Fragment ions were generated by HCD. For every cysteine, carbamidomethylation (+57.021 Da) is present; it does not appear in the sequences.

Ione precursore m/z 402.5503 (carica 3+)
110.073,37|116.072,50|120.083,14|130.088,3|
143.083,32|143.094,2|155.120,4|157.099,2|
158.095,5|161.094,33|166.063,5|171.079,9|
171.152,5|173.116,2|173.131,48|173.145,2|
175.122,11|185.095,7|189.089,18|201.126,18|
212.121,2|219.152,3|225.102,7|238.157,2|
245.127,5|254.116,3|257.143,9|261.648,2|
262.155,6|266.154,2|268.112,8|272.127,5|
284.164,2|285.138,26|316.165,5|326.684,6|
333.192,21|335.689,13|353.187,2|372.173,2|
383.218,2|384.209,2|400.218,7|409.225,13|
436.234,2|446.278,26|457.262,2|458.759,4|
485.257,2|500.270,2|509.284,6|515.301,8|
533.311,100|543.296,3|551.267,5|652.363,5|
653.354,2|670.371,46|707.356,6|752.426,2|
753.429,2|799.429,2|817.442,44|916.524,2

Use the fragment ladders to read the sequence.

For precursor m/z 402.5503 and charge 3+: neutral mass 1204.629 Da.

y ladder, read from the C-terminal end, beginning with water plus a proton (19.018):
y1 175.122: +156.104 = R
y2 262.155: +87.033 = S
y3 333.192: +71.037 = A
y4 446.278: +113.086 = L/I
y5 533.311: +87.033 = S
y6 670.371: +137.060 = H
y7 817.442: +147.071 = F
From the last y ion up to MH+: 388.19 = a stretch of undetermined residues

These singly charged ions give only part of the sequence: {388.19}FHSLASR. Read L as L or I.

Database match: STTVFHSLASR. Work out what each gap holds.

Gap 388.19 -> STTV (388.196)
Total: 1204.620 Da calculated, 1204.629 Da from the precursor.

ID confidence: secure
Fragment matches: [(110.07, "imm. H"), (120.08, "imm. F"), (158.10, "y1-NH3"), (161.09, "a2"), (171.08, "b2-H2O"), (173.13, "internal TV-CO"), (175.12, "y1"), (189.09, "b2"), (201.13, "internal TV"), (225.10, "internal HS"), (245.13, "y2-NH3"), (257.14, "internal FH-CO"), (262.16, "y2"), (272.13, "b3-H2O"), (285.14, "internal FH"), (316.17, "y3-NH3"), (326.68, "y6-H2O^2"), (333.19, "y3"), (335.69, "y6^2"), (372.17, "internal FHS"), (384.21, "internal VFH"), (400.22, "y7-H2O^2"), (409.23, "y7^2"), (446.28, "y4"), (458.76, "y8^2"), (485.26, "internal TVFH"), (509.28, "y9^2"), (515.30, "y5-H2O"), (533.31, "y5"), (652.36, "y6-H2O"), (670.37, "y6"), (799.43, "y7-H2O"), (817.44, "y7")]